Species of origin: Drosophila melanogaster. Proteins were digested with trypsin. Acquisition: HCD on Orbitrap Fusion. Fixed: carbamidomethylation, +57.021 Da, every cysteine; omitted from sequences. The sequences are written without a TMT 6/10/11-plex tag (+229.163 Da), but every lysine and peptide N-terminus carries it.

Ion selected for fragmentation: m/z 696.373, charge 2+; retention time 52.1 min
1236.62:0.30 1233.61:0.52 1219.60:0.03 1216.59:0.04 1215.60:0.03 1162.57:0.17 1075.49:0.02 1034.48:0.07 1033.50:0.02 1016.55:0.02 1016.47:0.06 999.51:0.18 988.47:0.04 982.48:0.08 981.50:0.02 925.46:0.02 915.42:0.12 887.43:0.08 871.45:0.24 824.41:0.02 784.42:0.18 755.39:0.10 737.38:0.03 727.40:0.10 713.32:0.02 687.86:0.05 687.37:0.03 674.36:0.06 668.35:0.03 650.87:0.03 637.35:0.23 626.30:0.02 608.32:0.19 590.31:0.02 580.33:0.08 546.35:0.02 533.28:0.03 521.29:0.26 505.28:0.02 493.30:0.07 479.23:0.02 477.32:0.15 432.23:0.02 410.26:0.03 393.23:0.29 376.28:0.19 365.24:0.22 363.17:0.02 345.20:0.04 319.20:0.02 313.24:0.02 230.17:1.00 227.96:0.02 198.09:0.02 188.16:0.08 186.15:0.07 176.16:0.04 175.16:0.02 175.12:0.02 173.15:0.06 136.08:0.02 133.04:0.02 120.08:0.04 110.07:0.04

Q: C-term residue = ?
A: K = lysine.

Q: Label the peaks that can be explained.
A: 120.08 = immonium F, 133.04 = immonium C(cam), 136.08 = immonium Y, 230.17 = intact tag, 363.17 = internal QSF, 365.24 = a1, 376.28 = y1, 393.23 = b1, 477.32 = y2, 493.30 = a2, 521.29 = b2, 580.33 = a3, 590.31 = b3-H2O, 608.32 = b3, 637.35 = y3, 687.37 = precursor-H2O^2, 687.86 = precursor-NH3^2, 727.40 = a4, 737.38 = b4-H2O, 755.39 = b4, 784.42 = y4, 871.45 = y5, 887.43 = a5, 915.42 = b5, 981.50 = y6-H2O, 982.48 = y6-NH3, 988.47 = a6, 999.51 = y6, 1016.47 = b6

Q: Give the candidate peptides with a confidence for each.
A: {"YQSFCTK": "99%"}

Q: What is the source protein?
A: Unconventional myosin IC (Myo61F, Q23979), residues 896 to 902 (other genes whose proteins hold it: 1).

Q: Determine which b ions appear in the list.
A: b1, b2, b3, b4, b5 and b6.

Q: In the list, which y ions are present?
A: y1, y2, y3, y4, y5 and y6.

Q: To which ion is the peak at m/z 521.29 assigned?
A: m/z 521.29 represents b2, namely the first 2 residues (YQ), charge 1+.